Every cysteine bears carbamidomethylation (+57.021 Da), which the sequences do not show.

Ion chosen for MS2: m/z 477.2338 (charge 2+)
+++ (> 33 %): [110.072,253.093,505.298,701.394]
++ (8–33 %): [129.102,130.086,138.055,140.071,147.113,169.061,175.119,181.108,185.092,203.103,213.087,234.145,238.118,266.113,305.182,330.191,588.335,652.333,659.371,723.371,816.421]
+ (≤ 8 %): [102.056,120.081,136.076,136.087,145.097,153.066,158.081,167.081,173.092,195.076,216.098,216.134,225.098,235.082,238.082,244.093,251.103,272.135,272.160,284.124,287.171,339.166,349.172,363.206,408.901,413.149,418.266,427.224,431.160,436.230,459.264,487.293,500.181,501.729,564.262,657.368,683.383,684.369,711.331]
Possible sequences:
1) ETAM[+15.9949]SIASK (prob. 0.99)
Modifications: oxidation on M4 | Elemental formula: C38H68N10O16S | Error: -0.5 ppm | Bond coverage: 7 of 8
Identified fragments:
m/z 102.056: a1
m/z 129.102: y1-H2O
m/z 130.086: y1-NH3
m/z 147.113: y1
m/z 203.103: a2
m/z 213.087: b2-H2O
m/z 216.134: y2-H2O
m/z 234.145: y2
m/z 272.160: int. SIA
m/z 284.124: b3-H2O
m/z 287.171: y3-H2O
m/z 305.182: y3
m/z 418.266: y4
m/z 431.160: b4-H2O
m/z 505.298: y5
m/z 588.335: y6-CH4SO
m/z 652.333: y6
m/z 659.371: y7-CH4SO
m/z 723.371: y7

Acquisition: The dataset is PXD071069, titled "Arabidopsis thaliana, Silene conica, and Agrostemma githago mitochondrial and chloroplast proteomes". Conditions of this sample: organism: Arabidopsis thaliana; strain: Col-0; material: purified chloroplasts from rosette leaves; time: about 9 weeks after sowing; medium: potting mix, short day (10 h light); extract: PreOmics iST lysis, S-trap tryptic digest. Digestion protease: trypsin. Note that the data were acquired on Q Exactive HF with HCD fragmentation.